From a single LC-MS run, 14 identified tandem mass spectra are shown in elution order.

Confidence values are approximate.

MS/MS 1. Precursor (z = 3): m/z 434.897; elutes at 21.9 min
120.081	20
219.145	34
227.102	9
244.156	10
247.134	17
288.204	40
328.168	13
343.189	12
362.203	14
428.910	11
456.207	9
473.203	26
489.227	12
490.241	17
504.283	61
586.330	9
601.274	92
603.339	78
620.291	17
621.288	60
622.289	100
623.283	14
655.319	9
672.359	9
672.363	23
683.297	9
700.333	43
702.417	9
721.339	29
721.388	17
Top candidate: SRNDQVVTDLR, probability 0.99
Modified residues: none | Explained intensity: 43% | Bonds covered: 5 of 10 | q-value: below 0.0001 | Protein: Argininosuccinate lyase (Asl, Q91YI0) | Order not shown by the fragments: S1-D4, T8-D9, L10-R11
Ions assigned: 288.204 is y2; 473.203 is b4; 504.283 is y4; 586.330 is y5-NH3; 601.274 is b5; 603.339 is y5; 700.333 is b6; 702.417 is y6

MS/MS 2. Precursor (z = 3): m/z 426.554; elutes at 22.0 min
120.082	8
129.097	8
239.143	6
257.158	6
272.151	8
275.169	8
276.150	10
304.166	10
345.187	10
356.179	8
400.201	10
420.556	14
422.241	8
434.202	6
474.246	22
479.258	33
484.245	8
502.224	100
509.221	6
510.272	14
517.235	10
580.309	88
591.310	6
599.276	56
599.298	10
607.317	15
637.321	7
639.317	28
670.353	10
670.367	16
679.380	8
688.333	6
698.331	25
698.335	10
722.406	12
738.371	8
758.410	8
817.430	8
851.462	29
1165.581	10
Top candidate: DRTEPVTGFQK, probability 0.99
Modified residues: none | Explained intensity: 57% | Bonds covered: 6 of 10 | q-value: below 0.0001 | Protein: Lipoamide acyltransferase component of branched-chain alpha-keto acid dehydrogenase complex, mitochondrial (Dbt, P53395) | Order not shown by the fragments: D1-E4, Q10-K11
Ions assigned: 120.082 is imm(F); 257.158 is y2-H2O; 275.169 is y2; 345.187 is a3; 400.201 is b7++; 420.556 is precursor-H2O+++; 422.241 is y3; 434.202 is internal TGFQ; 479.258 is y4; 502.224 is b4; 580.309 is y5; 599.276 is b5; 670.353 is a6; 679.380 is y6; 698.335 is b6; 758.410 is y7-H2O

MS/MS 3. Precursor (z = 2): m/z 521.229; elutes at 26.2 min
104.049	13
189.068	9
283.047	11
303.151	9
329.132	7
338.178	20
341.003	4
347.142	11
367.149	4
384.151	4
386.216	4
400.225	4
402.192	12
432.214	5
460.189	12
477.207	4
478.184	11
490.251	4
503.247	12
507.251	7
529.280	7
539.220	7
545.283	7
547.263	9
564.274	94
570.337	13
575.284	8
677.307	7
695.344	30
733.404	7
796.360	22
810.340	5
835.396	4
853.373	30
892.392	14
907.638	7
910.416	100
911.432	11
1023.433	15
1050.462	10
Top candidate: MGGTMPEYR, probability 0.99
Modified residues: none | Explained intensity: 56% | Bonds covered: 6 of 8 | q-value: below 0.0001 | Protein: Glycine N-acyltransferase (Glyat, Q91XE0) | Order not shown by the fragments: P6-E7, Y8-R9
Ions assigned: 189.068 is b2; 329.132 is b4-H2O; 338.178 is y2; 347.142 is b4; 478.184 is b5; 564.274 is y4; 677.307 is y5-H2O; 796.360 is y6; 853.373 is y7; 892.392 is y8-H2O; 910.416 is y8

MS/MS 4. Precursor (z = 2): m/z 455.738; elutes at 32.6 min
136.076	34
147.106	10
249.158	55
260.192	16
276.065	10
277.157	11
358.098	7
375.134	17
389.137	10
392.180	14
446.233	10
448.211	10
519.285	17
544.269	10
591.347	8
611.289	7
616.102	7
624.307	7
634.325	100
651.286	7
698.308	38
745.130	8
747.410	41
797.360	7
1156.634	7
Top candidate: YLDC[+57.0215]VIK, probability 0.95
Modified residues: carbamidomethylation on C4 | Explained intensity: 65% | Bonds covered: 4 of 6 | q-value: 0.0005 | Order not shown by the fragments: C4-V5, I6-K7
Ions assigned: 136.076 is imm(Y); 249.158 is a2; 260.192 is y2; 276.065 is internal DC[+57.0215]; 277.157 is b2; 375.134 is internal DC[+57.0215]V; 392.180 is b3; 634.325 is y5; 651.286 is b5; 747.410 is y6

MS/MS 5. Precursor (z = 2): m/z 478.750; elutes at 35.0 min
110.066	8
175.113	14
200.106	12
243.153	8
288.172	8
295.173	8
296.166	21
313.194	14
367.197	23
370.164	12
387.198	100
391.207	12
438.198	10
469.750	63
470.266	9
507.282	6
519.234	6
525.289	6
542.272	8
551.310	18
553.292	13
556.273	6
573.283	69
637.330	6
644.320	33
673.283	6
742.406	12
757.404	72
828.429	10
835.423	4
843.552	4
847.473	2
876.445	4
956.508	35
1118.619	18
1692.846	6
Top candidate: QALAWPDR, probability 0.99
Modified residues: none | Explained intensity: 69% | Bonds covered: 5 of 7 | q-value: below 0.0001 | Protein: Long-chain fatty acid transport protein 5 (Slc27a5, Q4LDG0) | Order not shown by the fragments: P6-R8
Ions assigned: 200.106 is b2; 295.173 is b3-H2O; 296.166 is b3-NH3; 313.194 is b3; 367.197 is b4-NH3; 387.198 is y3; 469.750 is precursor-H2O++; 573.283 is y4; 644.320 is y5; 757.404 is y6; 828.429 is y7; 956.508 is precursor

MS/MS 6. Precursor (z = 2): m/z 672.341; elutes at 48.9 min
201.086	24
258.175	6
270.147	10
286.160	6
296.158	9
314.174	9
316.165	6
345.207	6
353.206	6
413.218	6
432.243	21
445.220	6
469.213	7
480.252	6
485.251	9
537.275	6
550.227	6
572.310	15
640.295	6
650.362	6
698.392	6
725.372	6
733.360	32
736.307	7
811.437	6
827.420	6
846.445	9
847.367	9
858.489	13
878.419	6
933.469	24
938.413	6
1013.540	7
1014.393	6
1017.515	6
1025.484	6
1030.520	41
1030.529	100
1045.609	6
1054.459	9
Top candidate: EALPSIWDSPTK, probability 0.99
Modified residues: none | Explained intensity: 40% | Bonds covered: 7 of 11 | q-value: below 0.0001 | Protein: Dolichyl-phosphate beta-glucosyltransferase (Alg5, Q9DB25) | Order not shown by the fragments: E1-A2, W7-D8, P10-K12
Ions assigned: 201.086 is b2; 296.158 is b3-H2O; 314.174 is b3; 345.207 is y3; 432.243 is y4; 480.252 is b5-H2O; 572.310 is y10++; 733.360 is y6; 846.445 is y7; 933.469 is y8; 1030.520 is y9

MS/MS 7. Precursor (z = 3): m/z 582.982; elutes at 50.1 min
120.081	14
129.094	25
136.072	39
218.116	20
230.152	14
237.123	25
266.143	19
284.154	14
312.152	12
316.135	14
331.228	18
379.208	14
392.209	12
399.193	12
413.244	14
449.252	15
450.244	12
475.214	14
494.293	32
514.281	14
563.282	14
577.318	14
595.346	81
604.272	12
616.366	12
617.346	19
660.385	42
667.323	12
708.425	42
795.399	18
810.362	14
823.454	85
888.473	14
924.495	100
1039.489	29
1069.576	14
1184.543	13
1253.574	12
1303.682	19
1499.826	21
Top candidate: TKPVSFYTDITYLAK, probability 0.90
Modified residues: none | Explained intensity: 48% | Bonds covered: 6 of 14 | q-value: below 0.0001 | Protein: Alanine--glyoxylate aminotransferase (Agxt, O35423) | Order not shown by the fragments: T1-K2, P3-T8, L13-K15
Ions assigned: 120.081 is imm(F); 230.152 is b2; 331.228 is y3; 494.293 is y4; 595.346 is y5; 708.425 is y6; 823.454 is y7; 924.495 is b8; 1039.489 is b9; 1069.576 is y9-H2O; 1303.682 is y11-H2O

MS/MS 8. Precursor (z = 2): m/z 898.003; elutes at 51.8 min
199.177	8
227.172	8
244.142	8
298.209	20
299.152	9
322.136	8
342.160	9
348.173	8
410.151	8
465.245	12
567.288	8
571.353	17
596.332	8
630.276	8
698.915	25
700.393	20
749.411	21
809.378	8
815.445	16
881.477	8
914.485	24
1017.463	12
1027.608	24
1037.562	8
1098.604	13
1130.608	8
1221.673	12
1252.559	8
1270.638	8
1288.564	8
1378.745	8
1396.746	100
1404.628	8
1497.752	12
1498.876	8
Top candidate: LIATPSNALVDEPVSIR, probability 0.90
Modified residues: none | Explained intensity: 50% | Bonds covered: 7 of 16 | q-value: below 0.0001 | Order not shown by the fragments: P5-N7, A8-L9, V10-D11, P13-R17
Ions assigned: 199.177 is a2; 227.172 is b2; 298.209 is b3; 571.353 is y5; 700.393 is y6; 749.411 is y14++; 914.485 is y8; 1098.604 is y10; 1378.745 is y13-H2O; 1396.746 is y13; 1497.752 is y14

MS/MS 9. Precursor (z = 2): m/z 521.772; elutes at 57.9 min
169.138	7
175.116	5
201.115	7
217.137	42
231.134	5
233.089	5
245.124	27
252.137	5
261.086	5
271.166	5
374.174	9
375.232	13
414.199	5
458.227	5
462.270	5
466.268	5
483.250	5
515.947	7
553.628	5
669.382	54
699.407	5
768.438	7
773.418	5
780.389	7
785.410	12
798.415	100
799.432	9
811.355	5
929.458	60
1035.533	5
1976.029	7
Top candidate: IMEFFSLR, probability 0.99
Modified residues: none | Explained intensity: 65% | Bonds covered: 5 of 7 | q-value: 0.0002 | Protein: 11-beta-hydroxysteroid dehydrogenase 1 (Hsd11b1, P50172) | Order not shown by the fragments: S6-L7
Ions assigned: 175.116 is y1; 217.137 is a2; 374.174 is b3; 375.232 is y3; 669.382 is y5; 780.389 is y6-H2O; 798.415 is y6; 929.458 is y7

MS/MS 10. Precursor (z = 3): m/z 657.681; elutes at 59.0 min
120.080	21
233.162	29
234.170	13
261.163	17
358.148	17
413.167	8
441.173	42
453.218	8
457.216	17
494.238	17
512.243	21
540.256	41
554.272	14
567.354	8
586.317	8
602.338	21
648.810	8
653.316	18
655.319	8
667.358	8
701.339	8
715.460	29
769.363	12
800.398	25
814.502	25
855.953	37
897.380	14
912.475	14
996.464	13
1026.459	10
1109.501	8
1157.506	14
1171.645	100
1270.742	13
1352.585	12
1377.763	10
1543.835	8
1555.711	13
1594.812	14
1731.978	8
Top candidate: FISSEHVPMEVIENVIK, probability 0.90
Modified residues: none | Explained intensity: 47% | Bonds covered: 5 of 16 | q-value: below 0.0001 | Protein: Iodotyrosine deiodinase 1 (Iyd, Q9DCX8) | Order not shown by the fragments: S3-H6, P8-E10, V11-K17
Ions assigned: 120.080 is imm(F); 233.162 is a2; 261.163 is b2; 441.173 is internal SSEH; 457.216 is internal VPME; 586.317 is y10++; 701.339 is b6; 800.398 is b7; 814.502 is y7; 855.953 is y15++; 912.475 is y16++; 1171.645 is y10

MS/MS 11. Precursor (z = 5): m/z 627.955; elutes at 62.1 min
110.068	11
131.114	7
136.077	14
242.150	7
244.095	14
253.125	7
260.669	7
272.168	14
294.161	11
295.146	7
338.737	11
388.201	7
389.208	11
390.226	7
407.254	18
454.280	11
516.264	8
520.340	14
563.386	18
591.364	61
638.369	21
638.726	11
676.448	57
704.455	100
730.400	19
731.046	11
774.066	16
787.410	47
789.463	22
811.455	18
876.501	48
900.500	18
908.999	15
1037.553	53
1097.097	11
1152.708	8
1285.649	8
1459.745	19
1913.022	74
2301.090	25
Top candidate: RHILAILQDYPSLRPPIDHLC[+57.0215]ELLPR, probability 0.90
Modified residues: carbamidomethylation on C21 | Explained intensity: 56% | Bonds covered: 11 of 25 | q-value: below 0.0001 | Protein: NADPH--cytochrome P450 reductase (Por, P37040) | Order not shown by the fragments: R1-I3, L7-Q8, D9-Y10, P11-R14, P15-D18, C21-L24, P25-R26
Ions assigned: 136.077 is imm(Y); 242.150 is internal LQ; 260.669 is b4++; 272.168 is y2; 390.226 is b3-NH3; 407.254 is b3; 520.340 is b4; 591.364 is b5; 704.455 is b6; 730.400 is y12++; 731.046 is y18+++; 787.410 is y6; 900.500 is y7; 1037.553 is y8; 1459.745 is y12; 1913.022 is y16

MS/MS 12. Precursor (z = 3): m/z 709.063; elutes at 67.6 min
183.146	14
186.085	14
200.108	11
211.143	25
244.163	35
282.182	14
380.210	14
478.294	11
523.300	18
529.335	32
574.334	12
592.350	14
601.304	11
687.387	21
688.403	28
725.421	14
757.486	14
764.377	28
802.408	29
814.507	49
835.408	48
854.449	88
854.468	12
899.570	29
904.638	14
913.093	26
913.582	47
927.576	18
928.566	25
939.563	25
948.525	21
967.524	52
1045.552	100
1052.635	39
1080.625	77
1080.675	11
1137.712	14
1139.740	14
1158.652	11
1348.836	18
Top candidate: MLRPLNELLPLAYIEDPK, probability 0.90
Modified residues: none | Explained intensity: 48% | Bonds covered: 8 of 17 | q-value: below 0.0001 | Protein: Murinoglobulin-1 (Mug1, P28665) | Order not shown by the fragments: M1-N6, P10-L11, I14-D16, P17-K18
Ions assigned: 183.146 is internal PL-CO; 211.143 is internal PL; 244.163 is y2; 282.182 is internal PLA; 601.304 is y5; 725.421 is b6; 764.377 is y6; 835.408 is y7; 854.449 is b7; 854.468 is y15-NH3++; 967.524 is b8; 1045.552 is y9; 1080.625 is b9; 1158.652 is y10

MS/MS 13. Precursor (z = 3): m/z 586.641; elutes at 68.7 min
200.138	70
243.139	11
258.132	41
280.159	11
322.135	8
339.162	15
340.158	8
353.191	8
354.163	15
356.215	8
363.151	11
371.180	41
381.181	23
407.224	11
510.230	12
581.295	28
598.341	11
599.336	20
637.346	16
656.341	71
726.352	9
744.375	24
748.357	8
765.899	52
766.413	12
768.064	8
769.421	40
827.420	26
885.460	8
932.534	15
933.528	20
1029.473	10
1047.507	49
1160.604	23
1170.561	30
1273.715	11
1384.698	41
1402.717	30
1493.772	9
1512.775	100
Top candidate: NLQELLDYIGHSVEK, probability 0.85; or NLQEILDYIGHSVEK, probability 0.15
Modified residues: none | Explained intensity: 56% | Bonds covered: 7 of 14 | Order not shown by the fragments: N1-L2, D7-Y8, G10-K15
Ions assigned (top candidate): 200.138 is a2; 339.162 is b3-NH3; 581.295 is b5-NH3; 637.346 is y11++; 656.341 is y6; 765.899 is y13++; 769.421 is y7; 1047.507 is y9; 1160.604 is y10; 1384.698 is y12-H2O; 1402.717 is y12; 1512.775 is y13-H2O

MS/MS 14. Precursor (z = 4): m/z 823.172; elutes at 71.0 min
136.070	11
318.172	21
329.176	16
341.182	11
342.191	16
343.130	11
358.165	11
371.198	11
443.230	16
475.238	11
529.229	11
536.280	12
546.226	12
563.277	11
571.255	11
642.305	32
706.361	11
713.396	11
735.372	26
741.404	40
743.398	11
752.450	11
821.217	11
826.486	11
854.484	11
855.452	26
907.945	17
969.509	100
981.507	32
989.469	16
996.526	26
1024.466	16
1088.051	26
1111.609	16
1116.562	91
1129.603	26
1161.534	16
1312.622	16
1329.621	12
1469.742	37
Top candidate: RAEDGIVLDFPVYPTFPQDFHEVEDLIK, probability 0.90
Modified residues: none | Explained intensity: 45% | Bonds covered: 9 of 27 | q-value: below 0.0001 | Protein: Phenazine biosynthesis-like domain-containing protein 1 (Pbld1, Q9DCG6) | Order not shown by the fragments: R1-G5, I6-V7, P11-V12, P14-F16, P17-D19, F20-K28
Ions assigned: 371.198 is b7++; 443.230 is internal PTFP; 529.229 is b5; 735.372 is y12++; 826.486 is a8; 854.484 is b8; 907.945 is y15++; 969.509 is b9; 989.469 is y16++; 1116.562 is b10; 1129.603 is y9; 1469.742 is y12

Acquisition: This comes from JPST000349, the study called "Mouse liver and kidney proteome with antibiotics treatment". The sample originates from Mus musculus. The study asks how dysbiosis (altered gut flora, for example after antibiotic treatment) changes protein levels in mouse liver and kidney, focusing on drug-metabolizing enzymes and transporters relevant to pharmacokinetics. Proteins were cut into peptides with trypsin. The mass spectrometer was TripleTOF 5600.